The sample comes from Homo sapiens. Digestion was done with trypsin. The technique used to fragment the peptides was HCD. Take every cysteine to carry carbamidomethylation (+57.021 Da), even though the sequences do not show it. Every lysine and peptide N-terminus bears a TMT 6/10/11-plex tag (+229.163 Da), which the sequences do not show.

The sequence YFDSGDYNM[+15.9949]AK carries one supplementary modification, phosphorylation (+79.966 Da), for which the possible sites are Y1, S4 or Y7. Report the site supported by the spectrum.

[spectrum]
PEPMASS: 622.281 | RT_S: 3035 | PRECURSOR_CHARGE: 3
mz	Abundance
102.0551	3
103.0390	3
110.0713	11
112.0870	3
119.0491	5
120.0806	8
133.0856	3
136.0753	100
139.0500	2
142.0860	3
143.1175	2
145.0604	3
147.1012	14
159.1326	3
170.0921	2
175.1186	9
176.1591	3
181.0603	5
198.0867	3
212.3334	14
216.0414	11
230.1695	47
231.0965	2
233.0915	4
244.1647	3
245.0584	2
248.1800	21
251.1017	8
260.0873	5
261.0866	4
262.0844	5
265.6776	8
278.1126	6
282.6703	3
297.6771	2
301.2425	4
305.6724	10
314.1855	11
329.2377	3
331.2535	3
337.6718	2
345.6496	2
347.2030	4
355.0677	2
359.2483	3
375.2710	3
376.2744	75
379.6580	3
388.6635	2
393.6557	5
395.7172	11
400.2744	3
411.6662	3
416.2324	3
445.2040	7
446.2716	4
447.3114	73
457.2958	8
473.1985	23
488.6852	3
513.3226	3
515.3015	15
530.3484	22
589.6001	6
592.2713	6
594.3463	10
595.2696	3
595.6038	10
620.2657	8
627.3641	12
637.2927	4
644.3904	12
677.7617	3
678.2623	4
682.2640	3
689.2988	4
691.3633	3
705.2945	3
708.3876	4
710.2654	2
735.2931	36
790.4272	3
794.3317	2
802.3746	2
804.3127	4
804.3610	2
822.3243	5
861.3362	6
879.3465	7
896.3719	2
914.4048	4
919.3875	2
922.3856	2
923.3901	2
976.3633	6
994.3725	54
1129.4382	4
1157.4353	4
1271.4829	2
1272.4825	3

With the modification on Y1 there is a fit to b1 at 473.1985, b2 at 620.2657 and b3 at 735.2931; with it on S4 there is not. Take b1 at 473.1985, b3 at 735.2931 and b6 at 994.3725: this evidence fits Y1 and not Y7. Y1 is the modified position, so the peptide reads Y[+79.9663]FDSGDYNM[+15.9949]AK.

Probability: 0.99
Marked peaks:
120.0806 Imm-F
136.0753 Imm-Y
145.0604 int. SG
216.0414 Imm-Y(ph)
230.1695 intact tag
260.0873 int. DSG
262.0844 int. NM[+15.9949]
265.6776 y3-CH4SO++
278.1126 int. YN
297.6771 y3++
359.2483 y1-NH3
376.2744 y1
445.2040 a1
447.3114 y2
473.1985 b1
530.3484 y3-CH4SO
592.2713 a2
594.3463 y3
620.2657 b2
644.3904 y4-CH4SO
691.3633 y4-NH3
708.3876 y4
735.2931 b3
794.3317 a4
804.3127 b4-H2O
822.3243 b4
861.3362 b5-H2O
879.3465 b5
976.3633 b6-H2O
994.3725 b6
1129.4382 a7
1157.4353 b7
1271.4829 b8
1272.4825 b8 13C